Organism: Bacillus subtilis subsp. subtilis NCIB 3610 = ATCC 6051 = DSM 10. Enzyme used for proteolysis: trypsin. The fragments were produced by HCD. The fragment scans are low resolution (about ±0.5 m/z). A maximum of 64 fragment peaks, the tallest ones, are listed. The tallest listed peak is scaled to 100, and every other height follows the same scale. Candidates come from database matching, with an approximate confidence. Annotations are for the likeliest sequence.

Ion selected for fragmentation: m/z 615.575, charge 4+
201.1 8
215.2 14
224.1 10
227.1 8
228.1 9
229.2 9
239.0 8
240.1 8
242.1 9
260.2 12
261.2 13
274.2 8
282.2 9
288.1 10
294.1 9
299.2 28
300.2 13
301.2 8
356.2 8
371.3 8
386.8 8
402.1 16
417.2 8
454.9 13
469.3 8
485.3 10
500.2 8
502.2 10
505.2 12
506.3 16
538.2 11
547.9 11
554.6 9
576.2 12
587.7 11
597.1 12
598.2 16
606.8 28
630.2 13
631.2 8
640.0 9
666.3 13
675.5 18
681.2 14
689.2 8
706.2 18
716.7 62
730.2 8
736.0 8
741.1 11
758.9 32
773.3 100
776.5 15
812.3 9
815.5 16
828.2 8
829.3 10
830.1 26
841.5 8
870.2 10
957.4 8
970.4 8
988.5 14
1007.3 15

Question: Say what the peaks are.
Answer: 402.1 [y3 +VRK], 957.4 [y8], 547.9 [y9²⁺ +H], 640.0 [y11²⁺ +AI], 675.5 [y12²⁺ +A], 741.1 [y13²⁺ +M], 776.5 [y14²⁺ +A], 812.3 [y15²⁺ +A], 239.0 [b2 +TH], 538.2 [b5 +LVS], 706.2 [b7 +PA], 454.9 [b9²⁺ +MA], 500.2 [y4-NH3]

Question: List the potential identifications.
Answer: THLVSPAMAAMAAIHGHFVDVRK
Est. probability: 99%
Other possibilities: none

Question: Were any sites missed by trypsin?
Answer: Yes, 1: after R22.

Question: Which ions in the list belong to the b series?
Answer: b2, b5, b7 and b9.

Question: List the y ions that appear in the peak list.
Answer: y3, y8, y9, y11, y12, y13, y14 and y15.

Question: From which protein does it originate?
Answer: 3-isopropylmalate dehydratase large subunit (leuC, P80858), residues 442 to 464.